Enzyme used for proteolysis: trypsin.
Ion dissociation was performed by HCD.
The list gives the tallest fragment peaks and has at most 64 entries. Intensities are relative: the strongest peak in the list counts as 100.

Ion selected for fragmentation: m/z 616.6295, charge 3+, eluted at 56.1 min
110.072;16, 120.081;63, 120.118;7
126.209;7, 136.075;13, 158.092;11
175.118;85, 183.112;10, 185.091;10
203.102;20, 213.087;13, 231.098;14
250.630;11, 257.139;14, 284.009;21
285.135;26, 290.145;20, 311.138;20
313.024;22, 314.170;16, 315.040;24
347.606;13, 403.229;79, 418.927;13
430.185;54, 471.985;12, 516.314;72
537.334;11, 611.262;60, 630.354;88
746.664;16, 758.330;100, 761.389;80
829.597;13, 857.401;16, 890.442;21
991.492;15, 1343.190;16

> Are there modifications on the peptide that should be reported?
No modifications to list.

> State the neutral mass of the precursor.
1846.867 Da, found by subtracting 1.00728 from the m/z and multiplying the difference by 3.

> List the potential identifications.
HFYYFVTEMNLIDR
Match confidence: 99%
Close rivals: n/a

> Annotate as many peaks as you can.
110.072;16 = immonium H, 120.081;63 = immonium F, 120.118;7 = unknown
126.209;7 = unknown, 136.075;13 = immonium Y, 158.092;11 = y1-NH3
175.118;85 = y1, 183.112;10 = unknown, 185.091;10 = unknown
203.102;20 = internal-TE-CO, 213.087;13 = internal-TE-H2O, 231.098;14 = internal-TE
250.630;11 = unknown, 257.139;14 = a2, 284.009;21 = unknown
285.135;26 = b2, 290.145;20 = y2, 311.138;20 = internal-FY
313.024;22 = unknown, 314.170;16 = unknown, 315.040;24 = unknown
347.606;13 = unknown, 403.229;79 = y3, 418.927;13 = unknown
430.185;54 = b3-H2O, 471.985;12 = unknown, 516.314;72 = y4
537.334;11 = unknown, 611.262;60 = b4, 630.354;88 = y5
746.664;16 = unknown, 758.330;100 = b5, 761.389;80 = y6
829.597;13 = unknown, 857.401;16 = b6, 890.442;21 = y7
991.492;15 = y8, 1343.190;16 = unknown

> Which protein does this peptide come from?
MOB kinase activator 3B (MOB3B, Q86TA1), residues 188 to 201.

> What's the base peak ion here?
Peak m/z 758.330 -> b5: the first 5 residues (HFYYF), charge 1+.